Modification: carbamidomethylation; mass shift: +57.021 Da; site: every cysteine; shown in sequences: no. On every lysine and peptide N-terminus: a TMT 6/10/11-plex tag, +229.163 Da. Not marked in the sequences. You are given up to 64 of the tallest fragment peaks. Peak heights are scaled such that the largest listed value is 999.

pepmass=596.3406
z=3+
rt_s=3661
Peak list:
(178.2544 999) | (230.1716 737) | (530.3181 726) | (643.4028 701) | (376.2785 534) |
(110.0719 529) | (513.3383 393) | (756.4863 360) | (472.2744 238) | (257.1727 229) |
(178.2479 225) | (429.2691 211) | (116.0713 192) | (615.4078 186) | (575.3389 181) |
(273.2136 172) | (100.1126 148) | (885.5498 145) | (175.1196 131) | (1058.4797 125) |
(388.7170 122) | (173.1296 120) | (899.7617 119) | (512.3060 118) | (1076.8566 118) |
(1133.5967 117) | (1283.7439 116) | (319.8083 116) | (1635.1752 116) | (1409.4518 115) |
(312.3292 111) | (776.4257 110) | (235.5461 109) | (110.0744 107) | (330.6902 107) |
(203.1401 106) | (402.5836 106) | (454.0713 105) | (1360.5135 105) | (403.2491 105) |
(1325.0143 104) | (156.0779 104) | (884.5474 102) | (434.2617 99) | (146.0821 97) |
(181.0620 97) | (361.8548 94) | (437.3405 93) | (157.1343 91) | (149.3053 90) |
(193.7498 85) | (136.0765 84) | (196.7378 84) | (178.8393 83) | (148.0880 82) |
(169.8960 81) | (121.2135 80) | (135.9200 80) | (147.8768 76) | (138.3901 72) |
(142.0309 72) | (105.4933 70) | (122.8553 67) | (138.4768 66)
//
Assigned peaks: 376.2785 y1; 513.3383 y2; 257.1727 y2²⁺; 330.6902 y3²⁺; 429.2691 b2; 530.3181 b3; 643.4028 b4; 756.4863 b5; 884.5474 b6; 512.3060 b3-H2O; 273.2136 a1; 615.4078 a4; 110.0719 H immonium; 230.1716 tag ion
Peptide call: AQTIIQENM(+15.99)HK 0.99
Molecular formula: C71[13C]8H133N19[15N]2O23S
From protein: ATP-dependent zinc metalloprotease FtsH (ftsH, B8FZD0)
Taxon: Desulfitobacterium hafniense
Observed mass: 1786.000 Da

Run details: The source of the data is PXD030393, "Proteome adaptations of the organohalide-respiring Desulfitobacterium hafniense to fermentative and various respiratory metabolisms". The biological source of the sample is Desulfitobacterium hafniense DCB-2. Experimental condition: strain: DCB-2; material: cells; extract: OFF-Gel peptide fraction; fraction: 10. Enzyme: trypsin. The spectra come from Orbitrap Fusion Lumos, and fragmentation was by HCD.